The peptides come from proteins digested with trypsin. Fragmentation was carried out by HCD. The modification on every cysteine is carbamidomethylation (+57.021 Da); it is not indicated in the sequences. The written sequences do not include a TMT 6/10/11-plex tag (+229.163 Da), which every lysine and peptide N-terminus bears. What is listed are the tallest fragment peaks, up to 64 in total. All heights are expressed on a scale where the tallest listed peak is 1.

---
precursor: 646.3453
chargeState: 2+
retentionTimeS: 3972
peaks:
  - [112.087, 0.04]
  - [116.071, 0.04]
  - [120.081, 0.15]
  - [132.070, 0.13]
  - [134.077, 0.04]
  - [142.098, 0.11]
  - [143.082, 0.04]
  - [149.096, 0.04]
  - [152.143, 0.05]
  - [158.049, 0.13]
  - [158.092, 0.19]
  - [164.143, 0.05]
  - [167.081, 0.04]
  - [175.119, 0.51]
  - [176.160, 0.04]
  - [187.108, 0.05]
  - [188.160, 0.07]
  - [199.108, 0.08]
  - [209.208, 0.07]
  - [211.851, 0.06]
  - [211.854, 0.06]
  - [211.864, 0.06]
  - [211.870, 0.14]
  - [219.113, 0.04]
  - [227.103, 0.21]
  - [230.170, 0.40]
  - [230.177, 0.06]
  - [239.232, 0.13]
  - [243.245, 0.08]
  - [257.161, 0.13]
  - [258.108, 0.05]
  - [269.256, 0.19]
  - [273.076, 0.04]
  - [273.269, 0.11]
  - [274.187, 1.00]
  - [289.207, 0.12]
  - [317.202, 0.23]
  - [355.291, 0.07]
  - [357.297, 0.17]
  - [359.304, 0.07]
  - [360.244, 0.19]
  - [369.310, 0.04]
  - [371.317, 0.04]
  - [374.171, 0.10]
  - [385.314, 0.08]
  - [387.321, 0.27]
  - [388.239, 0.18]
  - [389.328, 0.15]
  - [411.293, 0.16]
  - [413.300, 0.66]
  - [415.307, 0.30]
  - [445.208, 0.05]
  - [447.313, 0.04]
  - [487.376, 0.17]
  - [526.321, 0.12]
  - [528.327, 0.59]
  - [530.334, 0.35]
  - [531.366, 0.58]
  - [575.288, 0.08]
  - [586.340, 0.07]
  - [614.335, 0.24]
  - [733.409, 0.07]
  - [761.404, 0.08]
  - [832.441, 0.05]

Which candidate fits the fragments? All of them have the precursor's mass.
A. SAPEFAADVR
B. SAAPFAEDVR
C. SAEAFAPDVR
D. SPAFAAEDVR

A, which is SAPEFAADVR. Looking at matched b and y ions, we get 7 for A, 4 for B, 4 for C and 3 for D.

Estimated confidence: confident
Matched peaks: 112.09: immonium R-NH3; 120.08: immonium F; 158.09: y1-NH3; 175.12: y1; 230.17: whole tag; 257.16: y2-NH3; 258.11: int(AAD); 274.19: y2; 289.21: a1; 317.20: b1; 360.24: a2; 374.17: int(PEF); 388.24: b2; 445.21: int(APEF); 586.34: a4; 614.34: b4; 733.41: a5; 761.40: b5; 832.44: b6